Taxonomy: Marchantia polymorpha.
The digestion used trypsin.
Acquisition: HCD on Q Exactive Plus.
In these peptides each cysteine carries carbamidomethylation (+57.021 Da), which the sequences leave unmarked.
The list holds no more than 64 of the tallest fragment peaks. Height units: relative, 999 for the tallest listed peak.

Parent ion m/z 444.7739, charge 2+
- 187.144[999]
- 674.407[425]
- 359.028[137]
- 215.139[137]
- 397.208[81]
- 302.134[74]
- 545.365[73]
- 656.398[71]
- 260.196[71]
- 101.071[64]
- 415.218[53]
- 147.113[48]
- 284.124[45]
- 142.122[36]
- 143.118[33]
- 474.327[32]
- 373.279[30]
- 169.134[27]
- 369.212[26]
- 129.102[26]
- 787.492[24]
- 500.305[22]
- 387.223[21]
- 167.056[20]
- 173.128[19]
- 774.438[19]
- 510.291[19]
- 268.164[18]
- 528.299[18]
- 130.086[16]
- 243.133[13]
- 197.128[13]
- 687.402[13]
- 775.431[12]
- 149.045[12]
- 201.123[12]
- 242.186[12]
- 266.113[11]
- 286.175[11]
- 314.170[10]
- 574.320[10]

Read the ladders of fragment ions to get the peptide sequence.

The precursor, m/z 444.7739 with charge state 2+, has neutral mass 887.533 Da.

y ladder as read from the C-terminus, with water plus a proton (19.018) as the base:
y1 147.113: +128.095 = K
y2 260.196: +113.083 = L/I
y3 373.279: +113.083 = L/I
y4 474.327: +101.048 = T
y5 545.365: +71.038 = A
y6 674.407: +129.042 = E
y7 787.492: +113.085 = L/I
End of the y ladder to MH+: 101.05 = T

The b series is read from the N-terminus and starts from a proton (1.007):
b2 215.139: +214.132 = possibly L/I + T (order not shown)
b4 415.218: +200.079 = possibly A + E (order not shown)

Matched peptide: TIEATLLK. Calculated mass: 887.533 Da. Telling L from I takes more than these masses.

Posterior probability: 0.99
Fragment annotation: 187.14 is a2+, 674.41 is y6+, 215.14 is b2+, 397.21 is b4-H2O+, 302.13 is internal EAT, 545.37 is y5+, 656.40 is y6-H2O+, 260.20 is y2+, 415.22 is b4+, 147.11 is y1+, 284.12 is internal EAT-H2O, 474.33 is y4+, 373.28 is y3+, 129.10 is y1-H2O+, 787.49 is y7+, 387.22 is a4+, 268.16 is internal ATL-H2O, 130.09 is y1-NH3+, 243.13 is internal IE, 197.13 is b2-H2O+, 242.19 is y2-H2O+, 286.18 is internal ATL, 314.17 is internal IEA